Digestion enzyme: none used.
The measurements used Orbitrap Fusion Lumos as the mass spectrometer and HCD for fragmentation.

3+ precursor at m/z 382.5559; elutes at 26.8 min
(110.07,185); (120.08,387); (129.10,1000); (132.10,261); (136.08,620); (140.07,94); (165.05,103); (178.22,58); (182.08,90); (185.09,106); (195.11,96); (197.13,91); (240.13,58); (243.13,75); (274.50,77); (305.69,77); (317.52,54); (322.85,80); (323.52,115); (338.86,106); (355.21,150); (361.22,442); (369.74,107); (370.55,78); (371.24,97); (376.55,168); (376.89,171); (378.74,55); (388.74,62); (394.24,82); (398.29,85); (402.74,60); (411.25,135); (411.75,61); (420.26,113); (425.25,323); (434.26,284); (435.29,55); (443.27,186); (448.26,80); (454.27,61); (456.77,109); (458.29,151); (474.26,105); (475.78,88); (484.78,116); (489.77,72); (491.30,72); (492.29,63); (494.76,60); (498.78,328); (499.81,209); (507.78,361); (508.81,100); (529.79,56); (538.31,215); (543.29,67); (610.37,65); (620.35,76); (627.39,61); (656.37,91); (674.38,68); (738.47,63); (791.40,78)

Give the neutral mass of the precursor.
Mass (neutral) 1144.646 Da, computed as (m/z − 1.00728) × 3.

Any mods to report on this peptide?
No modifications to list.

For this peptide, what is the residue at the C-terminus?
L/I = leucine or isoleucine.

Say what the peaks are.
y1+ +L at 132.10 | y5+ at 674.38 | y6++ +L at 394.24 | y7++ +K at 458.29 | y8++ +T at 508.81 | b6++ at 378.74 | b8++ +EE at 507.78 | y2-H2O+ at 243.13 | y5-H2O+ at 656.37 | b4-H2O+ at 454.27 | b5-H2O+ at 610.37 | b5-H2O++ at 305.69 | b6-H2O+ at 738.47 | b6-H2O++ at 369.74 | b7-H2O++ at 434.26 | b8-H2O++ at 498.78 | precursor-H2O+++ at 376.55 | internal KLR at 398.29 | internal RKEE at 543.29 | precursor-H2O+++ isotope at 376.89

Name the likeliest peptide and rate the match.
ETKLRKEEL (prob. 99%)